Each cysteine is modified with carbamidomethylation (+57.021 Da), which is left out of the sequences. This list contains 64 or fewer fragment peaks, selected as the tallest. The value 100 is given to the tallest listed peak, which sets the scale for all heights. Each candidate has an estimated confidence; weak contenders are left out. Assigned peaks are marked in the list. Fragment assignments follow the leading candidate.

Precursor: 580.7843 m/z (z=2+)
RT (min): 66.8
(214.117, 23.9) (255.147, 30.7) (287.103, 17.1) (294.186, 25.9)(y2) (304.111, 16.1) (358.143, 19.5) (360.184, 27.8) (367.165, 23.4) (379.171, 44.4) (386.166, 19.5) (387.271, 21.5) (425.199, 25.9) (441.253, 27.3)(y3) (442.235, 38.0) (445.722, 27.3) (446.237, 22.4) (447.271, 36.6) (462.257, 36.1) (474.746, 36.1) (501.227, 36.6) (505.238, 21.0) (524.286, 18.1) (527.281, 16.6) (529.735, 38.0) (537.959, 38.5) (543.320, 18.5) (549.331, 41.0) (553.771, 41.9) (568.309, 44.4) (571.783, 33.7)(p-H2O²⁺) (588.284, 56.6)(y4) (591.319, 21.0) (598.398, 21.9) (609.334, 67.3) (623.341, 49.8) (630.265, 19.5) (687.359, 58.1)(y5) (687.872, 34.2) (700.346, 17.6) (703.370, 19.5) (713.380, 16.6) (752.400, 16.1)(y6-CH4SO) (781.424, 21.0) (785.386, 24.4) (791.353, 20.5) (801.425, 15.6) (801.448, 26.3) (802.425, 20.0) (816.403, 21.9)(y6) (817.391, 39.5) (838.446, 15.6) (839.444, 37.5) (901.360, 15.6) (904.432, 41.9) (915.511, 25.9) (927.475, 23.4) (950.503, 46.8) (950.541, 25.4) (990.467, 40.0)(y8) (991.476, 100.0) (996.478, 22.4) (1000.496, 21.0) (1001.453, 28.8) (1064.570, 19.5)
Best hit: GLSSEVM[Oxidation]FFK
Probability correct: 90%
Lower-ranked matches: none
PTMs: oxidation on M7
Theoretical neutral mass: 1159.5583 Da
Bond coverage: 6 of 9
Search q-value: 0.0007
Order taken from the database: G1-L2, F9-K10

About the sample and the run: The sample was sourced from Flavobacterium johnsoniae. Peptides were produced with trypsin as the protease. Acquired on timsTOF Pro.